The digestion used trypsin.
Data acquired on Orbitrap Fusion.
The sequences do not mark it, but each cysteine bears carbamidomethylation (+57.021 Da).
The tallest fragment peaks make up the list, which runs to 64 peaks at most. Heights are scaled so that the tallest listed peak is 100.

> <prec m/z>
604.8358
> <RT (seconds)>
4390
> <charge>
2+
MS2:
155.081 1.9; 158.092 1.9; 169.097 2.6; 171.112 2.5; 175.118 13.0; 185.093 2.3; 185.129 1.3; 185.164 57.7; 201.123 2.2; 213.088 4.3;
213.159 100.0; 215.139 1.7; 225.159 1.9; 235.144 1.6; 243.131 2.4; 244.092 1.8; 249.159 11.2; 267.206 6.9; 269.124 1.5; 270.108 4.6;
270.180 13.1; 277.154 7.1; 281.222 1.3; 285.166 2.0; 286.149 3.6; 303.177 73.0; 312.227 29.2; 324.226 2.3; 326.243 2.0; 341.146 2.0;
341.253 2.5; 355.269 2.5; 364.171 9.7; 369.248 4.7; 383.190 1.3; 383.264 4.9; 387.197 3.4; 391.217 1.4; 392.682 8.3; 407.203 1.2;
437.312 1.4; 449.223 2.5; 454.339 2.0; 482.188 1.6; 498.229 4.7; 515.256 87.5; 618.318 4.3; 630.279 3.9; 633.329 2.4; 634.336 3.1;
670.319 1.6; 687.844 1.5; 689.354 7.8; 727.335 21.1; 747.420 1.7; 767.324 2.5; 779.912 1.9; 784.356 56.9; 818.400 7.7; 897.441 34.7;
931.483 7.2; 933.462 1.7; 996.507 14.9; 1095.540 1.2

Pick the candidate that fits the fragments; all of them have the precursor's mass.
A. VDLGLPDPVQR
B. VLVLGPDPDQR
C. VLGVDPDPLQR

Answer: B
b and y ions matched: 2 for A, 13 for B and 6 for C.

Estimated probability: 99%
Peak labels: 175.118 (y1), 303.177 (y2), 515.256 (y4), 630.279 (y5), 727.335 (y6), 364.171 (y6++), 784.356 (y7), 392.682 (y7++), 897.441 (y8), 449.223 (y8++), 996.507 (y9), 213.159 (b2), 312.227 (b3), 158.092 (y1-NH3), 285.166 (y2-H2O), 286.149 (y2-NH3), 498.229 (y4-NH3), 767.324 (y7-NH3), 185.164 (a2), 155.081 (GP internal), 171.112 (LG internal), 185.093 (PD-CO internal), 213.088 (PD internal), 244.092 (DQ internal), 270.108 (GPD internal), 270.180 (VLG internal), 326.243 (LVL internal), 341.146 (PDQ internal), 383.190 (LGPD internal), 383.264 (LVLG internal)
Further peaks fit a co-eluting peptide: IYIEAGSGIER (2+), giving 277.154 (b2), 618.318 (y6), 689.354 (y7), 818.400 (y8), 931.483 (y9)